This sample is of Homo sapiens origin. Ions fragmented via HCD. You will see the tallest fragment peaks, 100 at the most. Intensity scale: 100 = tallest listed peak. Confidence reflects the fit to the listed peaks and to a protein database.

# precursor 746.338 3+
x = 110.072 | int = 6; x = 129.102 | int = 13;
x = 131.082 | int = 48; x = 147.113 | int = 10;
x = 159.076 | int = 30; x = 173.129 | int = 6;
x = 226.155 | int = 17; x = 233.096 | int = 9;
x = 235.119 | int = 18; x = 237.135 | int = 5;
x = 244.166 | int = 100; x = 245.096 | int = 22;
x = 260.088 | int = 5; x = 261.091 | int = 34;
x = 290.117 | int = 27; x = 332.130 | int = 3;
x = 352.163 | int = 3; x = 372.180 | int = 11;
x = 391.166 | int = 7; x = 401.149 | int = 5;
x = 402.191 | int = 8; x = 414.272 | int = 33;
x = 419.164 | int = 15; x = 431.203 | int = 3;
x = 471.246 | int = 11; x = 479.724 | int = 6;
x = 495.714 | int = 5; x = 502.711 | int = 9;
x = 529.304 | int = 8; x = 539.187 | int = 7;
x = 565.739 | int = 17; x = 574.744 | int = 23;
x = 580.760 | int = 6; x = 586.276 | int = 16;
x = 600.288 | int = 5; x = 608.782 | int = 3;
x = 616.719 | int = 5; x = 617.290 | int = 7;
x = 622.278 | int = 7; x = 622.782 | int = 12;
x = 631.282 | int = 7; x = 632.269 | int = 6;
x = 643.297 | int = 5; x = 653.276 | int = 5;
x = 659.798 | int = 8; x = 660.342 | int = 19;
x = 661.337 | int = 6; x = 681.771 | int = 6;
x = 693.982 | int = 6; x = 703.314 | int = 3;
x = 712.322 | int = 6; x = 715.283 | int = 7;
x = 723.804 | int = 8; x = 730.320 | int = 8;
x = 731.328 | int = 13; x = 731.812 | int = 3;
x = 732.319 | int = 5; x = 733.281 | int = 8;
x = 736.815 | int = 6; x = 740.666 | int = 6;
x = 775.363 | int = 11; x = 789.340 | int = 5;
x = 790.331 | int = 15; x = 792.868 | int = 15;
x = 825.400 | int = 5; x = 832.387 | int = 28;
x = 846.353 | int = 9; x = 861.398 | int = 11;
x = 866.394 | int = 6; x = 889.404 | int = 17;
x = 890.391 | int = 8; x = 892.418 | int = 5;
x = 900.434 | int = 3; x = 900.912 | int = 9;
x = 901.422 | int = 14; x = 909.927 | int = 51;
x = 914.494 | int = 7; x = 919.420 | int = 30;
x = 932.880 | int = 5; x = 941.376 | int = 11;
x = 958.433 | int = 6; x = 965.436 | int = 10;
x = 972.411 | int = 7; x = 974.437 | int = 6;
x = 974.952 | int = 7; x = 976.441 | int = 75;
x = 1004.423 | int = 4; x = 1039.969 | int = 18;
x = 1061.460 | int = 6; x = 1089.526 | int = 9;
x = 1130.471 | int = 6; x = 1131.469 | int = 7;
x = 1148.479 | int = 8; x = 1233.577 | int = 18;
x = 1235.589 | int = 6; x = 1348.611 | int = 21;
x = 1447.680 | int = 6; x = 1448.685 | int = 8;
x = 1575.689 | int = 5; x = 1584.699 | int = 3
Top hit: SAMEPHHVN(+0.98)GSLGSGDMDGLPK
Assignment confidence: very high, 99%
Next best: none in contention
Modifications: deamidation on N9
Calculated mass: 2235.9889 Da
Share of listed intensity explained: 82%
Protein: Single-stranded DNA-binding protein 4 (SSBP4, Q9BWG4)
Protein positions: 319-340
Taxon: Homo sapiens
Precursor neutral mass: 2235.992 Da
Residues the ladder does not order: S1-A2, G19-L20
Matched peaks: {"110.072": "imm. H", "129.102": "y1-H2O", "131.082": "a2", "147.113": "y1", "159.076": "b2", "226.155": "y2-H2O", "233.096": "ME-CO internal", "235.119": "PH internal", "237.135": "HV internal", "244.166": "y2", "260.088": "N(+0.98)GS internal", "261.091": "ME internal", "290.117": "b3", "332.130": "AME internal", "352.163": "HVN(+0.98) internal", "372.180": "PHH internal", "391.166": "a4", "401.149": "b4-H2O", "414.272": "y4", "419.164": "b4", "471.246": "PHHV internal", "479.724": "y10-H2O 2+", "502.711": "b9 2+", "529.304": "y5", "565.739": "b11-H2O 2+", "574.744": "b11 2+", "586.276": "PHHVN(+0.98) internal", "608.782": "y13-NH3 2+", "617.290": "y13 2+", "622.278": "b12-H2O 2+", "622.782": "b12-NH3 2+", "631.282": "b12 2+", "643.297": "PHHVN(+0.98)G internal", "653.276": "b6", "659.798": "b13 2+", "660.342": "y6", "703.314": "b14 2+", "731.812": "b15 2+", "732.319": "b15 2+ isotope", "740.666": "precursor-NH3 3+", "775.363": "y7", "789.340": "b16 2+", "790.331": "b7", "792.868": "y16 2+", "832.387": "y8", "846.353": "b17-NH3 2+", "861.398": "y17 2+", "889.404": "b8", "900.912": "y18-H2O 2+", "901.422": "y9-H2O", "909.927": "y18 2+", "919.420": "y9", "958.433": "y10-H2O", "965.436": "y19-H2O 2+", "974.437": "y19 2+", "976.441": "y10", "1004.423": "b9", "1039.969": "y20 2+", "1061.460": "b10", "1089.526": "y11", "1130.471": "b11-H2O", "1131.469": "b11-NH3", "1148.479": "b11", "1233.577": "y13", "1348.611": "y14", "1447.680": "y15", "1448.685": "y15 isotope"}